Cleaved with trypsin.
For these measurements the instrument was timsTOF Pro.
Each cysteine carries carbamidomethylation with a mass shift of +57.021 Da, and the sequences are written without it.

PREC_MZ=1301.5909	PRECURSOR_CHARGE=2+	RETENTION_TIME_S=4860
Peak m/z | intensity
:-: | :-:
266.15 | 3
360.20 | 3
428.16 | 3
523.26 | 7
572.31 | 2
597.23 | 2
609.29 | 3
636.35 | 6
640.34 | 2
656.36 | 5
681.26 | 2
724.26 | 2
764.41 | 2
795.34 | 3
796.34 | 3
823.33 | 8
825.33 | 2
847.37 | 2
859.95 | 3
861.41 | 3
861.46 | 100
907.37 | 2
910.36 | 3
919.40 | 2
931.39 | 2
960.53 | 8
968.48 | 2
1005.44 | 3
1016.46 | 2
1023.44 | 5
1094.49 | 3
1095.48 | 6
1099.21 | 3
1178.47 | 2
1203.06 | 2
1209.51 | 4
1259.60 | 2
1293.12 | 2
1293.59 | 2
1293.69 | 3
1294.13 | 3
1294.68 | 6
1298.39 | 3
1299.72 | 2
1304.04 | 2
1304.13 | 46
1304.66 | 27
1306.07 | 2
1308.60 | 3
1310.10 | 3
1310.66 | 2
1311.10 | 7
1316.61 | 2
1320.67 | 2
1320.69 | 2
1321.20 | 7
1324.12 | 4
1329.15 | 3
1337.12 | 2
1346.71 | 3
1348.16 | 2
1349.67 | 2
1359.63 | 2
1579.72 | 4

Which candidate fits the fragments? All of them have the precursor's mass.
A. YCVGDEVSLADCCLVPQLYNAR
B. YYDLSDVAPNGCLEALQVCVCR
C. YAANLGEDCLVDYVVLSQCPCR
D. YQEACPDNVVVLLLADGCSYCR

Chosen: A (YCVGDEVSLADCCLVPQLYNAR).

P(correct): 0.95
Interpreted peaks: 360.20 is y3 | 523.26 is y4 | 636.35 is y5 | 724.26 is b6 | 764.41 is y6 | 823.33 is b7 | 861.46 is y7 | 910.36 is b8 | 960.53 is y8 | 1005.44 is b9-H2O | 1023.44 is b9 | 1094.49 is b10 | 1209.51 is b11 | 1579.72 is y13